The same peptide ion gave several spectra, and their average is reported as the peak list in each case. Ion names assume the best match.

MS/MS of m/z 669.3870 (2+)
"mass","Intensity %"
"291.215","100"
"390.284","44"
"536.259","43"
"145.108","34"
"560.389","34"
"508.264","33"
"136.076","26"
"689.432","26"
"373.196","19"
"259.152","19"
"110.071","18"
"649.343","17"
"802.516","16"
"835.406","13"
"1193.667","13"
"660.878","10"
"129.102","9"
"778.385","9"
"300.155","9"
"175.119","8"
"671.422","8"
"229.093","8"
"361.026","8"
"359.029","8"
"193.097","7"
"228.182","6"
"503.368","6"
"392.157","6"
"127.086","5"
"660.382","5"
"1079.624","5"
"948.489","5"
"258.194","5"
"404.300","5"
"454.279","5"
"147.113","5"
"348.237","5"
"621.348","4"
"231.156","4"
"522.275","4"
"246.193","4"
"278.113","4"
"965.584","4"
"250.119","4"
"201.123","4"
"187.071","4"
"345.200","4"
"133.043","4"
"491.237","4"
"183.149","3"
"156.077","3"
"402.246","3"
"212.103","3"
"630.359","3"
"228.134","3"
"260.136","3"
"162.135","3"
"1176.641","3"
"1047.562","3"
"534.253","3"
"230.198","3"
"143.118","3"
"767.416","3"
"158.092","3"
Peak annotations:
291.215  y1
390.284  y2
503.368  y3
560.389  y4
689.432  y5
802.516  y6
965.584  y7
1079.624  y8
259.152  b1
373.196  b2
536.259  b3
649.343  b4
778.385  b5
835.406  b6
948.489  b7
1047.562  b8
671.422  y5-18
231.156  a1
345.200  a2
508.264  a3
621.348  a4
660.382  precursor-18^2+
660.878  precursor-17^2+
187.071  internal-EG
250.119  internal-NY-28
278.113  internal-NY
300.155  internal-IEG
136.076  imm. Y
145.108  whole tag
Potential peptides:
  [iTRAQ4plex]-NNYIEGIVK[iTRAQ4plex] (99%)
Mods: an iTRAQ 4-plex tag on the N-terminus and an iTRAQ 4-plex tag on K9; Formula: C55[13C]6H100N14[15N]2O17; Matched intensity: 74%; Bonds covered: 8 of 8; Stretches of unproven order: none

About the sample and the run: The sample derives from Plasmodium falciparum. The technique used to fragment the peptides was HCD.